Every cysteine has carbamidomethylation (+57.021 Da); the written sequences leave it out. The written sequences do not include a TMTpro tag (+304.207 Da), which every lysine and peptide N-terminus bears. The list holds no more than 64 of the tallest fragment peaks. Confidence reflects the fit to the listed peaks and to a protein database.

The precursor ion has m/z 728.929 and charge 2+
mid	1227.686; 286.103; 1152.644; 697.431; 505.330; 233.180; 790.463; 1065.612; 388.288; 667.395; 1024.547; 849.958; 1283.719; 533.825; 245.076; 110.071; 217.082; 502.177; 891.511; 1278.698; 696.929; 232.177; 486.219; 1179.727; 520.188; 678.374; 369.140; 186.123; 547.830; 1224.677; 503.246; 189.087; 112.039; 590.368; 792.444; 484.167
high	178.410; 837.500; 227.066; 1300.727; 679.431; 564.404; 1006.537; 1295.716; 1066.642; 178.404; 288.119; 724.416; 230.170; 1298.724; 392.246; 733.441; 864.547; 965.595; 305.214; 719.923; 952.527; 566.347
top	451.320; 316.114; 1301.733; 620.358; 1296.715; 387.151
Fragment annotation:
451.320	y1
566.347	y2
667.395	y3
724.416	y4
837.500	y5
952.527	y6
1065.612	y7
392.246	b1
505.330	b2
620.358	b3
733.441	b4
790.463	b5
891.511	b6
1006.537	b7
719.923	p-H2O(2+)
305.214	intact tag
Top hit: SLDLGTDK (99%)
Modifications: only the fixed ones | Elemental formula: C51[13C]14H111N11[15N]4O21 | Monoisotopic mass: 1455.8430 Da | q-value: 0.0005 | Source protein: ATP-dependent RNA helicase DDX1 (DDX1, Q92499) | Residues: 155-162 | Protein's organism: Homo sapiens | Cleavage: one end was not made by the enzyme | Residues whose order the peaks leave open: none

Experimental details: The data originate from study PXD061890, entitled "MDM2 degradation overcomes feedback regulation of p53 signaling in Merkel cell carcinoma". Species of origin: Homo sapiens. Proteins were proteolysed with trypsin. Run on Orbitrap Fusion Lumos, fragmented with HCD.